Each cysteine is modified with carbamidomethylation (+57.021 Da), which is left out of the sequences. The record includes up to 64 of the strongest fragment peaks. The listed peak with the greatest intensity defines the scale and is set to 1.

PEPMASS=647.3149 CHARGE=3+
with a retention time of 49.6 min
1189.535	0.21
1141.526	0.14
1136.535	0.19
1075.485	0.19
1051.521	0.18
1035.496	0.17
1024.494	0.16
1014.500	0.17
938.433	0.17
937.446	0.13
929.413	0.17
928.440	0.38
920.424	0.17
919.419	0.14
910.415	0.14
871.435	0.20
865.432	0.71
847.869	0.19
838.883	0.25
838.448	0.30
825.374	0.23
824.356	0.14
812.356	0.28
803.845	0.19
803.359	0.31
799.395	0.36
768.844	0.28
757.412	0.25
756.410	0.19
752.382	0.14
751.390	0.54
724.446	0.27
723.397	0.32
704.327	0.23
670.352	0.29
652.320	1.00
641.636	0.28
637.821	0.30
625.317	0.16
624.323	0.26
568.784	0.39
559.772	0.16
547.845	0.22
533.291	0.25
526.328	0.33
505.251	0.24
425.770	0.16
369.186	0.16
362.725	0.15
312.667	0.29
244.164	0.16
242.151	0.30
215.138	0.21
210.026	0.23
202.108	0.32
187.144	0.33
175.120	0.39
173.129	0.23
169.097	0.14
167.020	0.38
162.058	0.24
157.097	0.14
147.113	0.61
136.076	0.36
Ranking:
#1 SRGFGFVNFEEHESAVK (0.99)
PTMs: none; Calculated monoisotopic mass: 1938.9224 Da; Precursor error: +0.2 ppm; Explained intensity: 44%; Cleavages seen: 12 of 16; Neutral mass: 1938.923 Da; Residues the ladder does not order: S1-G5
Ions assigned:
- 147.113: y1
- 505.251: b5
- 533.291: y5
- 624.323: a6
- 641.636: precursor-NH3^3
- 652.320: b6
- 670.352: y6
- 704.327: b12^2
- 723.397: a7
- 751.390: b7
- 768.844: b13^2
- 799.395: y7
- 803.359: b14-H2O^2
- 803.845: b14-NH3^2
- 812.356: b14^2
- 838.883: b15-H2O^2
- 847.869: b15^2
- 865.432: b8
- 910.415: y8-H2O
- 928.440: y8
- 1141.526: b10
- 1189.535: y10

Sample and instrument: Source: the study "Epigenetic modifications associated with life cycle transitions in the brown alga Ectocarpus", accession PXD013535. Material from Ectocarpus siliculosus was analysed. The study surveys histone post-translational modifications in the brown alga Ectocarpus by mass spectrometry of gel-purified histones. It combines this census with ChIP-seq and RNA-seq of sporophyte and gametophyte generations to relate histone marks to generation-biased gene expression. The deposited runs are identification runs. The sample: strain: Ec32; material: histones from isolated nuclei; extract: acid-extracted histones, SDS-PAGE gel band, protease digest. The enzyme used for digestion was trypsin. Tandem mass spectra were obtained on Q Exactive HF-X by means of HCD fragmentation.